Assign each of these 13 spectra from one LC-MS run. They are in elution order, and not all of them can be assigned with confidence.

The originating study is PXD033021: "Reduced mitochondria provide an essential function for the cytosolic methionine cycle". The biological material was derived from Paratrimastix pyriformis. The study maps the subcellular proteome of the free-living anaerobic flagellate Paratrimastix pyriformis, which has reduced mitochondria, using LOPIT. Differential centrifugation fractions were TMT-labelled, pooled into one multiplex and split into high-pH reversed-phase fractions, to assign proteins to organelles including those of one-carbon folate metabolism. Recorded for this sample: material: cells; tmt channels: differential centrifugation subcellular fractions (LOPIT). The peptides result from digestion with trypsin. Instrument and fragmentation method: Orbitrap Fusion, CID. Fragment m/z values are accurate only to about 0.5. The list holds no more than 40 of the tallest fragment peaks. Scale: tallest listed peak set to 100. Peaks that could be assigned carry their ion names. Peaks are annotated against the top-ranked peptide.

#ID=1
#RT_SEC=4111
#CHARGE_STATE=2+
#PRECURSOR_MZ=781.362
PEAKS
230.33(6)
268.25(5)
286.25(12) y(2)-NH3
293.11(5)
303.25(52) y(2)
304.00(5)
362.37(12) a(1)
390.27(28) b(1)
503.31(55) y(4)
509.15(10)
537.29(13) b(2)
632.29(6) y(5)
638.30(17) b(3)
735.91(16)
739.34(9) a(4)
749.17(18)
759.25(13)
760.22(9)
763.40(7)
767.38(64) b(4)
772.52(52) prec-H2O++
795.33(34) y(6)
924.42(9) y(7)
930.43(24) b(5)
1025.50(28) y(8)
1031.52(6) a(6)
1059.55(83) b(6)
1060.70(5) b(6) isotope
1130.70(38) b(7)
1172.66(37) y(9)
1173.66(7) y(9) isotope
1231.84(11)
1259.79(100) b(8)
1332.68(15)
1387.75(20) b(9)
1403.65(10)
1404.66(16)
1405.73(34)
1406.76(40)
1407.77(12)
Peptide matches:
1. [TMT6plex]-C[Carbamidomethyl]FTEYEAEQR 99%
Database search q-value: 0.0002 | Measured neutral mass: 1560.709 Da

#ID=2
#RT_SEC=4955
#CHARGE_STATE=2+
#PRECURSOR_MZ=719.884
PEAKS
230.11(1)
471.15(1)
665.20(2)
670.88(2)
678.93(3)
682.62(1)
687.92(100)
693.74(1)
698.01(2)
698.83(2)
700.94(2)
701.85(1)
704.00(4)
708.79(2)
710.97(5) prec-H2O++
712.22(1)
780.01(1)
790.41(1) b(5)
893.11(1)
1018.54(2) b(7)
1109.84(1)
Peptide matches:
1. [TMT6plex]-TTLNMVEVM[Oxidation]R 90%
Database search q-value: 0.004 | Measured neutral mass: 1437.753 Da

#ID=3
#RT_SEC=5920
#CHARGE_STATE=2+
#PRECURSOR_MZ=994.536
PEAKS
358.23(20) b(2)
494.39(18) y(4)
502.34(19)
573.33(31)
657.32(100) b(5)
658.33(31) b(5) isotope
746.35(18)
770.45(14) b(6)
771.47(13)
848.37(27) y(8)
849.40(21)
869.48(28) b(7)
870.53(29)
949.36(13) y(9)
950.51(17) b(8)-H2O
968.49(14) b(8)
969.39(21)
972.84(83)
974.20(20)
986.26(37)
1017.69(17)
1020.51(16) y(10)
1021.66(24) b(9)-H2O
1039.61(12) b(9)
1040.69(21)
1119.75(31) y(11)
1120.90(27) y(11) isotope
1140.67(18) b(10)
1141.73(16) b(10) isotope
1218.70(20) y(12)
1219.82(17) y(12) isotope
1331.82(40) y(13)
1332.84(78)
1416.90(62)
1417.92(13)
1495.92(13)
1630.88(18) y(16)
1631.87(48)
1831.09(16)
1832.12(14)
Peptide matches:
1. [TMT6plex]-GAPSDIVVATPAGEGVYR 90%
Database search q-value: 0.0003 | Measured neutral mass: 1987.057 Da

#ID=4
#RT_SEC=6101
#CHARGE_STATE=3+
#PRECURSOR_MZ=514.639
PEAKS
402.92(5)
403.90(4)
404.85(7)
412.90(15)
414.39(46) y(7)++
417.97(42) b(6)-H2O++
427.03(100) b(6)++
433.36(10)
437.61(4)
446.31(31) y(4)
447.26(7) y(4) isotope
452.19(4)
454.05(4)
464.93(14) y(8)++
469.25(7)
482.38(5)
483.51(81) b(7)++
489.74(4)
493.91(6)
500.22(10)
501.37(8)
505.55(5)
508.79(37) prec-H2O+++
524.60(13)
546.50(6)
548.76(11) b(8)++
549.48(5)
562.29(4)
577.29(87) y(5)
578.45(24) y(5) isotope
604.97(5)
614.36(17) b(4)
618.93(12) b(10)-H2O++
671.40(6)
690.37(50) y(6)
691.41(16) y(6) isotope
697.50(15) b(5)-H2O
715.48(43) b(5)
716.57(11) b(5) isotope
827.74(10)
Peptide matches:
1. [TMT6plex]-GLTLTHLMGTIR 99%
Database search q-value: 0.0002 | Measured neutral mass: 1540.895 Da

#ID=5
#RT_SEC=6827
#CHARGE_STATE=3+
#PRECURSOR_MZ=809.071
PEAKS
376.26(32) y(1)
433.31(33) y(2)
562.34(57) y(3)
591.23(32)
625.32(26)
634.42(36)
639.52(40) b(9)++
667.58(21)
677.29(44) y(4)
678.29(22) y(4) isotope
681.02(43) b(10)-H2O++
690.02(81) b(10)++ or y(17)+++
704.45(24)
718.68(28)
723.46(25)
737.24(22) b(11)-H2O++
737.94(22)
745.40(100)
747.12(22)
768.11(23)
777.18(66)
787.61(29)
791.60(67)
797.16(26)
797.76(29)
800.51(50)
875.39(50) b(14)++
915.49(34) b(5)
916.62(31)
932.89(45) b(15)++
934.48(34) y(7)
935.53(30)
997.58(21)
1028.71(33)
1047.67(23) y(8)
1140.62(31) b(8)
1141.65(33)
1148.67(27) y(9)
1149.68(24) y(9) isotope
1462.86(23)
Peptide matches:
1. [TMT6plex]-EMFMFGPAHTLEGADEGK[TMT6plex] 99%
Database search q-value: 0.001 | Measured neutral mass: 2424.191 Da

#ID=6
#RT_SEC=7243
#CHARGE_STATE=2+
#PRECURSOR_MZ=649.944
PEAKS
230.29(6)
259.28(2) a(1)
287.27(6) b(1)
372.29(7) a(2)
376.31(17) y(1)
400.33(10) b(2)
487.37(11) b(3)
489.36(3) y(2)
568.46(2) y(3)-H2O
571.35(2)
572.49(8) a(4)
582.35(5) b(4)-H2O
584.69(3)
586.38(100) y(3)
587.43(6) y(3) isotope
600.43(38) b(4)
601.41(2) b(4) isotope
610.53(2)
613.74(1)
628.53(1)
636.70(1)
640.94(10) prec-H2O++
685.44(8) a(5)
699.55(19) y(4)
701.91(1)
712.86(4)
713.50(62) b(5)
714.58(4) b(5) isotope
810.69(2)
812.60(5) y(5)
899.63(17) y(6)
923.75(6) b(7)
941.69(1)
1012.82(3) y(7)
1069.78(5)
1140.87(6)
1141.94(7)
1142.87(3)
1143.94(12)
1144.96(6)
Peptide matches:
1. [TMT6plex]-GISLIPLK[TMT6plex] 99%
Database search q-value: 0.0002 | Measured neutral mass: 1297.873 Da

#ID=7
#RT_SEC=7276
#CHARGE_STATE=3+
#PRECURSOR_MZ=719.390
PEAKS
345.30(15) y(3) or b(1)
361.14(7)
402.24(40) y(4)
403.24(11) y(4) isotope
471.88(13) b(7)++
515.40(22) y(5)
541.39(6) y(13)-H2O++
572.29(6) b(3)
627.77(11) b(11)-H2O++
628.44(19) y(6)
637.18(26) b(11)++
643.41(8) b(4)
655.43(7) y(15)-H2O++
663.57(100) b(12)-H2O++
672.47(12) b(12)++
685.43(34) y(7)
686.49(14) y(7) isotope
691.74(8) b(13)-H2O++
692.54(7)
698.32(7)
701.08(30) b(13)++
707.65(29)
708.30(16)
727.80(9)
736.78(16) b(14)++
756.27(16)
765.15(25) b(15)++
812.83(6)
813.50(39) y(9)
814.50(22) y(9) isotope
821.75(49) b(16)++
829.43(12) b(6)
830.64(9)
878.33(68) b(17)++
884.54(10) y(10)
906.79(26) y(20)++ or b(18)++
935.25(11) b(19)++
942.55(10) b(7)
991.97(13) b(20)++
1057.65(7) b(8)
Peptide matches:
1. [TMT6plex]-DVQAADIDGGTAGAGLLGGLR 99%
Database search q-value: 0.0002 | Measured neutral mass: 2155.148 Da

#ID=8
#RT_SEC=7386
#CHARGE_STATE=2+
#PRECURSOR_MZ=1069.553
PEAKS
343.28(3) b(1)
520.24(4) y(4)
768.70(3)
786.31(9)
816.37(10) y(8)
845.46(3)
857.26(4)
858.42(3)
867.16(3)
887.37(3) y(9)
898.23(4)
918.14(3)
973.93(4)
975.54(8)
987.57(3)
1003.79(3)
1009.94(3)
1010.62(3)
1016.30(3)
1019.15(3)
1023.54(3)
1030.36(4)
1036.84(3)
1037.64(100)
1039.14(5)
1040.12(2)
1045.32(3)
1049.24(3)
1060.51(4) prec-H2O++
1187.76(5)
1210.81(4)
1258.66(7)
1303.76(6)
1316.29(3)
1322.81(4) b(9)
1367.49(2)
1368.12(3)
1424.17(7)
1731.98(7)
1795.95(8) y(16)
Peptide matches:
1. [TMT6plex]-LPMQEYM[Oxidation]IAPAGAPTFR 60%
2. [TMT6plex]-LPM[Oxidation]QEYMIAPAGAPTFR 30%
The peaks do not settle the modification site.
Measured neutral mass: 2137.091 Da

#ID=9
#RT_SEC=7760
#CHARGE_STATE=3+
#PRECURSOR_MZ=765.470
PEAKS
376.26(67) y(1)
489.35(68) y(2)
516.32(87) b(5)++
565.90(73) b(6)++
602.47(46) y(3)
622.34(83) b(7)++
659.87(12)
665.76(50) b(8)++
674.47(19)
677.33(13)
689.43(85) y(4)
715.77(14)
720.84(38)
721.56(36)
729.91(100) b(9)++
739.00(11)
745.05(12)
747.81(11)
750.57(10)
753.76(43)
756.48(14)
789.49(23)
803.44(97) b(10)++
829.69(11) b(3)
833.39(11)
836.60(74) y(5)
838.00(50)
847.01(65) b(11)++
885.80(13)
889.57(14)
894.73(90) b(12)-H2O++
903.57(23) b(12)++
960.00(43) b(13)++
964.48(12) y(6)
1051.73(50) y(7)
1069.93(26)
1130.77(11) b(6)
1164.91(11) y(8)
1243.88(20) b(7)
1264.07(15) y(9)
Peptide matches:
1. [TMT6plex]-K[TMT6plex]IESDVISQFSLLK[TMT6plex] 99%
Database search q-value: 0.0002 | Measured neutral mass: 2293.388 Da

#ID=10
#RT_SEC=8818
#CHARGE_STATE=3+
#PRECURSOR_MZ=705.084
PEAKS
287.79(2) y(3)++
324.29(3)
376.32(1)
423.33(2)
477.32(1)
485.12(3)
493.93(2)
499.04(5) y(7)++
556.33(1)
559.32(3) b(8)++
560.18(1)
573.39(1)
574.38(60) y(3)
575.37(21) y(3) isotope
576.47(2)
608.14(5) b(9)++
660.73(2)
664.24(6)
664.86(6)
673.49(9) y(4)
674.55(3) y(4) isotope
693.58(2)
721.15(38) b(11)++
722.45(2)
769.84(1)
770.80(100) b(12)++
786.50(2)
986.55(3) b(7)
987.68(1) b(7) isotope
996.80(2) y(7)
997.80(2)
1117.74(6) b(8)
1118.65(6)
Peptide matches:
1. [TMT6plex]-QLDALSEMPILVPTK[TMT6plex] 99%
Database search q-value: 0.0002 | Measured neutral mass: 2112.230 Da

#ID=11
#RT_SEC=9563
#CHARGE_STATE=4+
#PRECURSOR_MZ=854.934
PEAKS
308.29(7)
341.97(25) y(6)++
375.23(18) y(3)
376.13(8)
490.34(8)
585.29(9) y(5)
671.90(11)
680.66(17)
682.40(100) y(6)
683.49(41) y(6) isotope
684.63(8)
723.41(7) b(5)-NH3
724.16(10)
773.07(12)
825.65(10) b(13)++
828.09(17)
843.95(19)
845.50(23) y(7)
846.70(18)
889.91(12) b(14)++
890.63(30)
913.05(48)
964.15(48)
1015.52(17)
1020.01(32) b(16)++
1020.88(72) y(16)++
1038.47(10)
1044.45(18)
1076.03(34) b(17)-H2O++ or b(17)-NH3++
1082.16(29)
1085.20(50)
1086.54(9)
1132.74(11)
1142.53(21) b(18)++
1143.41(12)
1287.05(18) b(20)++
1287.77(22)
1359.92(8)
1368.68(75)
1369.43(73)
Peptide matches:
1. [TMT6plex]-IPTAQTDGLLHLC[Carbamidomethyl]EFIEDC[Carbamidomethyl]EYPPLSIR 90%
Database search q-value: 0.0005 | Measured neutral mass: 3415.707 Da

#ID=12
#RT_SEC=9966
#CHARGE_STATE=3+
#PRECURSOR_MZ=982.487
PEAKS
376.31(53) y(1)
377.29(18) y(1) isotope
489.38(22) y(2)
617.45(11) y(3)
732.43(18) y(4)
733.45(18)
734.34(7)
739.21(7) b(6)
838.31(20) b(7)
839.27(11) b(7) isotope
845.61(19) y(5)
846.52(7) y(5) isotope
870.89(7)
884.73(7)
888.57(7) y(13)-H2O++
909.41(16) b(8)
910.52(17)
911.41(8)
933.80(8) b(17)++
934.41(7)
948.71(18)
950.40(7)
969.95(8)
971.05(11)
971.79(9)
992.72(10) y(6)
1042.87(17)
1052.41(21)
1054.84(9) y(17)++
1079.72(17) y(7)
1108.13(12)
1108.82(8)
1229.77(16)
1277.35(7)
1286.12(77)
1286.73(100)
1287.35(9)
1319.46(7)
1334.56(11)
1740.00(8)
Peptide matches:
1. [Acetyl]-MEHIDAVAAATDDQDLQSFIDQIK[TMT6plex] 90%
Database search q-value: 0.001 | Measured neutral mass: 2944.439 Da

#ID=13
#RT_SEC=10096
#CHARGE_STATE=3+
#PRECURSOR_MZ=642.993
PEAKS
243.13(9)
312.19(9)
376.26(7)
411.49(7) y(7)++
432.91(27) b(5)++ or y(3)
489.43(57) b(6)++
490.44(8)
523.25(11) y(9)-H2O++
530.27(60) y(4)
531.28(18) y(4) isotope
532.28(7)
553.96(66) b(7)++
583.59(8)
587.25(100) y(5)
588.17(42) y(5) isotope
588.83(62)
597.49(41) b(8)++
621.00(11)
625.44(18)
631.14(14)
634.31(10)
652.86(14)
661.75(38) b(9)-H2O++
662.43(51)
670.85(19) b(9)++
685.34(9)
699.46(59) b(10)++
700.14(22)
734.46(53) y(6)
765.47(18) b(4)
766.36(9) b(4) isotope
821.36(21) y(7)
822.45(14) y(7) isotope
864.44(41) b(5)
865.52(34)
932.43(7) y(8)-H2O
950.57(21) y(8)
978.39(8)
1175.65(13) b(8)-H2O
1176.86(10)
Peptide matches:
1. [TMT6plex]-MFWAVLESFGPEER 99%
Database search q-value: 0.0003 | Measured neutral mass: 1925.957 Da